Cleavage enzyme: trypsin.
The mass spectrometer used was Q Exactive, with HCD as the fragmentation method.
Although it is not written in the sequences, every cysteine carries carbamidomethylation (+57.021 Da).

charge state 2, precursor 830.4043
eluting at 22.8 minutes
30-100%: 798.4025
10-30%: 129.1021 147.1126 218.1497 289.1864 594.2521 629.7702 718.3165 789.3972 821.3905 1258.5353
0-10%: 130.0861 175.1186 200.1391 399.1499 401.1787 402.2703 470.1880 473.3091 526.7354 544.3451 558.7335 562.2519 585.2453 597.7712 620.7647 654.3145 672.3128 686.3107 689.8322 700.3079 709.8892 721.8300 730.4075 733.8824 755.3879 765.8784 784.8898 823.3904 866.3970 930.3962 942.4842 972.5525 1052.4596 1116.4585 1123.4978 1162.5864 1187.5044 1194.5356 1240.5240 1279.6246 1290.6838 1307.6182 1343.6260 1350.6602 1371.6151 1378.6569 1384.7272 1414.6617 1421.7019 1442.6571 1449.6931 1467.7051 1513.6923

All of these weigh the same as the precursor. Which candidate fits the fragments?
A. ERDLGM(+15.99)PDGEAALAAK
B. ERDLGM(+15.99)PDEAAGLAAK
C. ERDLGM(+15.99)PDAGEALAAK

Option A. Per candidate, the matched b and y ions number 23 for A, 17 for B and 20 for C.

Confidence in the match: very strong, 99%
Fragment matches: y1 = 147.1126; y2 = 218.1497; y3 = 289.1864; y4 = 402.2703; y5 = 473.3091; y6 = 544.3451; y8 = 730.4075; y10 = 942.4842; y15(2+) = 765.8784; b3 = 401.1787; b6 = 718.3165; b8 = 930.3962; b10 = 1116.4585; b10(2+) = 558.7335; b11 = 1187.5044; b11(2+) = 594.2521; b12 = 1258.5353; b12(2+) = 629.7702; b13 = 1371.6151; b13(2+) = 686.3107; b14 = 1442.6571; b14(2+) = 721.8300; b15 = 1513.6923; y1-H2O = 129.1021; y1-NH3 = 130.0861; y2-H2O = 200.1391; y15-CH4SO(2+) = 733.8824; b6-CH4SO = 654.3145; b6-H2O = 700.3079; b8-CH4SO = 866.3970; b10-CH4SO = 1052.4596; b11-CH4SO = 1123.4978; b11-H2O(2+) = 585.2453; b12-CH4SO = 1194.5356; b12-H2O = 1240.5240; b12-H2O(2+) = 620.7647; b13-CH4SO = 1307.6182; b14-CH4SO = 1378.6569; b15-CH4SO = 1449.6931; a13 = 1343.6260; a14 = 1414.6617; precursor-CH4SO(2+) = 798.4025; precursor-H2O(2+) = 821.3905; internal-PDGE = 399.1499; internal-PDGEA = 470.1880